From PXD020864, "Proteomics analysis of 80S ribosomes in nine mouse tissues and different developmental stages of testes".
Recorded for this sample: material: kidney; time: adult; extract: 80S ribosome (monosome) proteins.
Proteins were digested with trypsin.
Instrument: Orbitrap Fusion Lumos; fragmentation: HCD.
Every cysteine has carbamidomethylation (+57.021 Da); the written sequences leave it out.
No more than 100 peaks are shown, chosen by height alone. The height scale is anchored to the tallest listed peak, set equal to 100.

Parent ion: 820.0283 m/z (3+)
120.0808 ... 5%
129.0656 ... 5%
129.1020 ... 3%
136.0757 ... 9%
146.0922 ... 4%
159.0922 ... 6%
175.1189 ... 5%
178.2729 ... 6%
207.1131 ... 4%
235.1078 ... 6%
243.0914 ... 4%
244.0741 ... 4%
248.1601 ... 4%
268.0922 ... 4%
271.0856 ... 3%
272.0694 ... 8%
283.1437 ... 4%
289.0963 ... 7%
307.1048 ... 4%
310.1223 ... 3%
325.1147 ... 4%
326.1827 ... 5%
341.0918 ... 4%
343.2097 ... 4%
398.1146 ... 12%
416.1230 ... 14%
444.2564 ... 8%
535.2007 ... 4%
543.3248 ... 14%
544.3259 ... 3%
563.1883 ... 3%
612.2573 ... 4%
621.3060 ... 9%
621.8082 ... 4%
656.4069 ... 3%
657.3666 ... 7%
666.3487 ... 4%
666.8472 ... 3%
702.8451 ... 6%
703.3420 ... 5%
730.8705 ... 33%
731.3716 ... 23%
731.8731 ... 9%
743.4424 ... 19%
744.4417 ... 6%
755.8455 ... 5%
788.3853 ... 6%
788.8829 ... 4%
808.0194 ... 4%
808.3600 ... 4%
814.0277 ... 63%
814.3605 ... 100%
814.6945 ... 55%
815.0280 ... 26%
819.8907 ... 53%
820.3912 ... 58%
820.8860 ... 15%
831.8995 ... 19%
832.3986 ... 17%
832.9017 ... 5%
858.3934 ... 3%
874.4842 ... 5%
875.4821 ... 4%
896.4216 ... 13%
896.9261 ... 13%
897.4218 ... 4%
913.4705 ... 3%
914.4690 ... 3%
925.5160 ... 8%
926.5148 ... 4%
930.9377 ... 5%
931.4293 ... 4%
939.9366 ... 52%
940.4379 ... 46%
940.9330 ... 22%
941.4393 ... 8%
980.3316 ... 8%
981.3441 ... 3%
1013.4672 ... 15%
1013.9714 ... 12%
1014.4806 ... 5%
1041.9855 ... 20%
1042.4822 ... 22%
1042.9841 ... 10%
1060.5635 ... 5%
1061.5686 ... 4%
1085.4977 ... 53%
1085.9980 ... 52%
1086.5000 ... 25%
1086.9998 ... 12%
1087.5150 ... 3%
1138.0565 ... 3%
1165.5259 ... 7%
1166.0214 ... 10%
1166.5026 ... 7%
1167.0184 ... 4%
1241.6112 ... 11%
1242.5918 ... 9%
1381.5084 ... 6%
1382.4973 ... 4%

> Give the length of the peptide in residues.
21 residues in total.

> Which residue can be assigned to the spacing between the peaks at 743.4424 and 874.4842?
For a gap of 131.0418, the match is methionine (M), with residue mass 131.0405.

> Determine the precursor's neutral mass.
Subtract 1.00728 from the m/z and multiply the result by 3: 2457.063 Da.

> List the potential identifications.
QCSGFSESDERDWMSIVTPAR [99%]

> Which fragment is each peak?
175.1189 y1 +R, 343.2097 y3 +PA, 444.2564 y4 +T, 543.3248 y5 +V, 656.4069 y6 +I, 743.4424 y7 +S, 874.4842 y8 +M, 1060.5635 y9 +W, 666.3487 y11(2+) +RD, 730.8705 y12(2+) +E, 788.3853 y13(2+) +D, 831.8995 y14(2+) +S, 896.4216 y15(2+) +E, 939.9366 y16(2+) +S, 1013.4672 y17(2+) +F, 1041.9855 y18(2+) +G, 1085.4977 y19(2+) +S, 289.0963 b2 +QC, 326.1827 y3-NH3, 930.9377 y16-H2O(2+), 271.0856 b2-H2O, 272.0694 b2-NH3, 416.1230 b4-NH3, 563.1883 b5-NH3, 1381.5084 b12-NH3, 814.0277 precursor-H2O(3+), 207.1131 int FS-CO, 235.1078 int FS, 120.0808 imm(F), 159.0922 imm(W), 544.3259 y5 13C, 666.8472 y11(2+) 13C, 731.3716 y12(2+) 13C, 731.8731 y12(2+) 13C2, 744.4417 y7 13C, 788.8829 y13(2+) 13C, 814.3605 precursor-H2O(3+) 13C, 814.6945 precursor-H2O(3+) 13C2, 815.0280 precursor-H2O(3+) 13C3, 832.3986 y14(2+) 13C, 832.9017 y14(2+) 13C2, 875.4821 y8 13C, 896.9261 y15(2+) 13C, 897.4218 y15(2+) 13C2, 940.4379 y16(2+) 13C, 940.9330 y16(2+) 13C2, 941.4393 y16(2+) 13C3, 1013.9714 y17(2+) 13C, 1014.4806 y17(2+) 13C2, 1042.4822 y18(2+) 13C, 1042.9841 y18(2+) 13C2, 1061.5686 y9 13C, 1085.9980 y19(2+) 13C, 1086.5000 y19(2+) 13C2, 1086.9998 y19(2+) 13C3

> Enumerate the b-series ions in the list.
b2.

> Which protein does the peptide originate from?
Uromodulin (Umod, Q91X17), residues 366 to 386.

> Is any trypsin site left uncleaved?
It contains 1, located after R11.